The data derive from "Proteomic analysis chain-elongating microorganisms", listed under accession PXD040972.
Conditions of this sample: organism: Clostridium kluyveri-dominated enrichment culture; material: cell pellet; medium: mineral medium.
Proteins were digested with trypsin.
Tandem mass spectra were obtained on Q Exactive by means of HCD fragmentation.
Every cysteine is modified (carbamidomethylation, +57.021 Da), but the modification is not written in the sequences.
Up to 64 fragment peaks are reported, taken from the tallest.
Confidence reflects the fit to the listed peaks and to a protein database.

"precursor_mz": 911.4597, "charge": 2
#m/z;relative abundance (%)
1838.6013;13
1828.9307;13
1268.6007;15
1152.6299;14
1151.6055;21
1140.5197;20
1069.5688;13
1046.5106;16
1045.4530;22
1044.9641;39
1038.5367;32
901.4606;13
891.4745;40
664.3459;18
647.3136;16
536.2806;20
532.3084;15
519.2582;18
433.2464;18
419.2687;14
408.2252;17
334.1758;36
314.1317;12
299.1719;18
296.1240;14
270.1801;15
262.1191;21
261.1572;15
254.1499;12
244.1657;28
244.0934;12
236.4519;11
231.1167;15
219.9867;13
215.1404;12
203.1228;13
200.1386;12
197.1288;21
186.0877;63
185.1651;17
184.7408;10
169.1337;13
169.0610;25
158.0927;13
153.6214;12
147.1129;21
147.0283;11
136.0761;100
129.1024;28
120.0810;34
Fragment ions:
147.1129  y1
408.2252  y3
536.2806  y4
664.3459  y5
891.4745  y7
1038.5367  y8
186.0877  b2
299.1719  b3
129.1024  y1-H2O
519.2582  y4-NH3
647.3136  y5-NH3
169.0610  b2-NH3
158.0927  a2
120.0810  F immonium
Ranking:
1. GQLQDEIFNIQQNFK (99%)
Modifications: none
Theoretical neutral mass: 1820.9057 Da